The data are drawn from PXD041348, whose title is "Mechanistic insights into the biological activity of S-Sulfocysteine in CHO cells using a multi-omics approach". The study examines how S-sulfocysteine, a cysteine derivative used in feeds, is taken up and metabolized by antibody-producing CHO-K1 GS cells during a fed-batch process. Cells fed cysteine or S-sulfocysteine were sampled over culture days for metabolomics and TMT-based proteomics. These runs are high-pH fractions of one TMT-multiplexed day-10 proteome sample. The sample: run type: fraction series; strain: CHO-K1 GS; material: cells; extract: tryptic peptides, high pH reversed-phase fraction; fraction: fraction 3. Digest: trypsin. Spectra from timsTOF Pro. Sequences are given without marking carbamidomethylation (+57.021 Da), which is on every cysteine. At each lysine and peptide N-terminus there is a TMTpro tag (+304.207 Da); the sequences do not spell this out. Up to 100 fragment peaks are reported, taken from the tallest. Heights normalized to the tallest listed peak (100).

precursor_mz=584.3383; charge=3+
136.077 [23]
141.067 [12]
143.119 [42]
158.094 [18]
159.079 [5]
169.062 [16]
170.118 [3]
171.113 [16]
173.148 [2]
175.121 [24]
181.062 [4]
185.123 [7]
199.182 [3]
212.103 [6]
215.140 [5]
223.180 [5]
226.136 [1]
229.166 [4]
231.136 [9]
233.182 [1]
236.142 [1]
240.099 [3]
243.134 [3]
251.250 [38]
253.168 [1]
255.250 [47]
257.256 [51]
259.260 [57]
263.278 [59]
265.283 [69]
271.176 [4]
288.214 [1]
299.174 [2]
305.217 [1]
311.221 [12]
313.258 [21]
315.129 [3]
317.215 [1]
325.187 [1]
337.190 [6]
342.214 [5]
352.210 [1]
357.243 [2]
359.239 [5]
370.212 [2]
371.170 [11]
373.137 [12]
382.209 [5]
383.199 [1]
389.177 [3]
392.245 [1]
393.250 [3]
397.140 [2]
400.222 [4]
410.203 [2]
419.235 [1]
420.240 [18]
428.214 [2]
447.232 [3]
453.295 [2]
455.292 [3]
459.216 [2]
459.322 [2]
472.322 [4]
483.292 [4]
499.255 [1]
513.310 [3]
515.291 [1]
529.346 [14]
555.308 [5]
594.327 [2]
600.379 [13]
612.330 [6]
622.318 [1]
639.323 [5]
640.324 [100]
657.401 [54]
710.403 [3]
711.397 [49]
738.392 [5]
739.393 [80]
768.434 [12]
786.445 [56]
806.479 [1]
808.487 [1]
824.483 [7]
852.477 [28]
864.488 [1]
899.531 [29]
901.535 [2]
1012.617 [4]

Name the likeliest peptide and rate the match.
DYGVLLEGAGIALR (0.99)

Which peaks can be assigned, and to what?
m/z 136.077: Imm-Y
m/z 143.119: internal GI-CO
m/z 158.094: y1-NH3+
m/z 171.113: internal GI
m/z 175.121: y1+
m/z 215.140: internal LE-CO
m/z 243.134: internal LE
m/z 271.176: y2-NH3+
m/z 315.129: internal EGAG
m/z 342.214: y3-NH3+
m/z 359.239: y3+
m/z 392.245: a1+
m/z 420.240: b1+
m/z 455.292: y4-NH3+
m/z 472.322: y4+
m/z 529.346: y5+
m/z 555.308: a2+
m/z 600.379: y6+
m/z 612.330: a3+
m/z 622.318: b3-H2O+
m/z 640.324: b3+
m/z 657.401: y7+
m/z 711.397: a4+
m/z 739.393: b4+
m/z 768.434: y8-H2O+
m/z 786.445: y8+
m/z 824.483: a5+
m/z 852.477: b5+
m/z 899.531: y9+
m/z 1012.617: y10+

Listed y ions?
y1, y3, y4, y5, y6, y7, y8, y9 and y10.

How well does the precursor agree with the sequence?
Referenced to the computed m/z of 584.3389, the error is -1.1 ppm.

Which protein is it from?
Thioredoxin-dependent peroxide reductase, mitochondrial (Prdx3, G3H7R4), residues 172 to 185.